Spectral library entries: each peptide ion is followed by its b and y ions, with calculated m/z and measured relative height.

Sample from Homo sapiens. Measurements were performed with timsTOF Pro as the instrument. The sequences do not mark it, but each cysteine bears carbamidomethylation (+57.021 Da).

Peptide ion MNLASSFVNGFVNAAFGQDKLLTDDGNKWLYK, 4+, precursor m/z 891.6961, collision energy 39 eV
* (246.091,1000) b2
* (359.175,410) b3
* (423.260,452) y3
* (430.212,479) b4
* (517.244,223) b5
* (609.340,633) y4
* (620.304,468) y10^2+
* (733.388,314) y12^2+
* (751.344,122) b7
* (797.435,229) y13^2+
* (850.413,266) b8
* (908.499,250) y7
* (918.978,441) y15^2+
* (947.489,484) y16^2+
* (964.456,559) b9
* (1021.023,559) y17^2+
* (1021.477,255) b10
* (1023.526,48) y8
* (1056.542,617) y18^2+
* (1092.060,319) y19^2+
* (1149.082,441) y20^2+
* (1168.546,452) b11
* (1198.616,261) y21^2+
* (1300.661,372) y23^2+
* (1357.682,526) y24^2+
* (1407.217,596) y25^2+

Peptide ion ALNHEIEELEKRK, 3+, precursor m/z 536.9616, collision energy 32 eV
* (303.214,483) y2
* (404.203,347) b7^2+
* (560.352,602) y4
* (565.273,848) b5
* (655.857,186) y10^2+
* (673.436,475) y5
* (678.357,195) b6
* (712.878,1000) y11^2+
* (802.478,449) y6
* (931.521,76) y7
* (1044.605,373) y8

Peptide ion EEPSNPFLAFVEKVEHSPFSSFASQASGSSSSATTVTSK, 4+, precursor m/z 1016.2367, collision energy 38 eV
* (335.193,688) y3
* (434.261,312) y4
* (535.309,464) y5
* (556.775,831) y12^2+
* (557.220,544) b5
* (600.291,973) y13^2+
* (635.810,768) y14^2+
* (636.356,500) y6
* (743.355,554) y16^2+
* (794.406,366) b14^2+
* (794.425,366) y8
* (881.457,634) y9
* (968.490,1000) y10
* (1055.521,482) y11
* (1061.500,848) y22^2+
* (1112.543,527) y12
* (1199.575,527) y13
* (1270.612,393) y14
* (1287.601,956) y26^2+
* (1332.635,89) b24^2+

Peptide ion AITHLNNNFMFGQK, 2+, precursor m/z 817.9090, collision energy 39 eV
* (332.193,1000) y3
* (423.235,511) b4
* (479.261,248) y4
* (536.319,562) b5
* (610.302,234) y5
* (650.362,409) b6
* (757.370,767) y6
* (871.413,518) y7
* (878.448,715) b8
* (985.456,496) y8
* (1099.499,234) y9
* (1156.557,343) b10
* (1212.583,307) y10
* (1303.625,292) b11
* (1349.642,380) y11
* (1360.647,358) b12

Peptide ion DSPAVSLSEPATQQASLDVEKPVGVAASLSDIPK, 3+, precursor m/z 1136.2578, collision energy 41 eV
* (300.119,444) b3
* (357.250,71) y3
* (371.156,349) b4
* (470.225,929) b5
* (557.257,810) b6
* (670.341,540) b7
* (672.393,428) y6
* (691.406,873) y14^2+
* (757.373,960) b8
* (759.425,619) y7
* (830.462,460) y8
* (886.415,484) b9
* (1261.179,1000) y25^2+
* (1325.700,580) y26^2+
* (1369.216,286) y27^2+
* (1425.758,532) y28^2+
* (1469.274,762) y29^2+

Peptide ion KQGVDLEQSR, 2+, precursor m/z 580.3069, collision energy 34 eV
* (519.252,992) y4
* (528.278,561) b5
* (632.336,1000) y5
* (747.363,576) y6
* (846.432,386) y7

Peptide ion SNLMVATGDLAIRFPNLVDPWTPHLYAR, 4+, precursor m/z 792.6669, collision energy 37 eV
* (315.166,650) b3
* (446.207,434) b4
* (522.303,510) y4
* (545.275,448) b5
* (570.801,783) y9^2+
* (616.312,287) b6
* (628.315,853) y10^2+
* (659.362,189) y5
* (717.360,1000) b7
* (734.391,406) y12^2+
* (756.415,825) y6
* (857.463,385) y7
* (1014.533,63) b19^2+
* (1140.595,294) y9
* (1255.622,343) y10
* (1276.674,497) y22^2+

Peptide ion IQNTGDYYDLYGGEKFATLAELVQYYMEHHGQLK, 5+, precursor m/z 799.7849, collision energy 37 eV
* (356.193,675) b3
* (457.241,649) b4
* (582.336,775) y5
* (629.289,656) b6
* (653.306,569) y10^2+
* (717.335,629) y11^2+
* (719.395,543) y6
* (766.869,735) y12^2+
* (792.352,331) b7
* (823.411,920) y13^2+
* (848.437,397) y7
* (887.933,159) y14^2+
* (923.451,1000) y15^2+
* (1066.036,430) y18^2+
* (1070.443,457) b9
* (1142.541,305) y9
* (1305.604,159) y10
* (1532.731,60) y12

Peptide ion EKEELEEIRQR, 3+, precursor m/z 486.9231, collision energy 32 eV
* (387.187,174) b3
* (415.728,284) y6^2+
* (459.279,135) y3
* (472.270,247) y7^2+
* (536.791,159) y8^2+
* (572.363,125) y4
* (601.312,1000) y9^2+
* (830.448,142) y6
* (943.532,116) y7

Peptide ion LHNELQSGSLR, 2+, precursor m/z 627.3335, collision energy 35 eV
* (251.150,523) b2
* (365.193,1000) b3
* (432.257,348) y4
* (647.347,561) y6
* (822.410,386) b7
* (889.474,856) y8
* (1003.517,977) y9
* (1140.576,576) y10